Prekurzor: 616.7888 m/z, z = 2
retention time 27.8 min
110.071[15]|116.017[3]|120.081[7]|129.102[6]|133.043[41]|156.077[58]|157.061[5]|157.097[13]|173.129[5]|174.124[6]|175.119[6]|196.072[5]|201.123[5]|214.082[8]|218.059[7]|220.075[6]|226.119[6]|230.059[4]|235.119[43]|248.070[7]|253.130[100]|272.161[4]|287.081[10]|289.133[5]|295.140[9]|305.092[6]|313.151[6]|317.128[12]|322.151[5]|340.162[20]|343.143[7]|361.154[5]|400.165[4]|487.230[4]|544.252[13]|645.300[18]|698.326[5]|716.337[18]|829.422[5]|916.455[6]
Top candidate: VGC(cam)SLATGFSPH
Confidence in the match: 99%
PTMs: carbamidomethylation on C3 | Chemical formula: C53H81N15O17S | Residues whose order the peaks leave open: V1-G2
Fragment ions:
immonium H: 110.071
immonium F: 120.081
a2+: 129.102
immonium C(cam): 133.043
y1+: 156.077
b2+: 157.097
internal SL-CO: 173.129
internal SL: 201.123
internal GC(cam): 218.059
internal C(cam)S-CO: 220.075
internal C(cam)S-H2O: 230.059
y2-H2O+: 235.119
internal C(cam)S: 248.070
y2+: 253.130
internal SLA: 272.161
internal GC(cam)S-H2O: 287.081
a3+: 289.133
internal GC(cam)S: 305.092
b3+: 317.128
y3-H2O+: 322.151
y3+: 340.162
internal C(cam)SL-H2O: 343.143
internal C(cam)SL: 361.154
y4+: 487.230
y5+: 544.252
y6+: 645.300
y7-H2O+: 698.326
y7+: 716.337
y8+: 829.422
y9+: 916.455

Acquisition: The biological source of the sample is Homo sapiens. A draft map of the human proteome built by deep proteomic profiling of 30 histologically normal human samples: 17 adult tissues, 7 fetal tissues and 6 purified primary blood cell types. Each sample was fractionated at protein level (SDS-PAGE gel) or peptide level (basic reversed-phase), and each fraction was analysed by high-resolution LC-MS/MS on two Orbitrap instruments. Sample details: clinical group: histologically normal; time: adult; material: monocytes; extract: basic reversed-phase peptide fractionation; method: basic reversed-phase fractionation, LTQ Orbitrap Velos; fraction: 11. MS/MS fragmentation: HCD.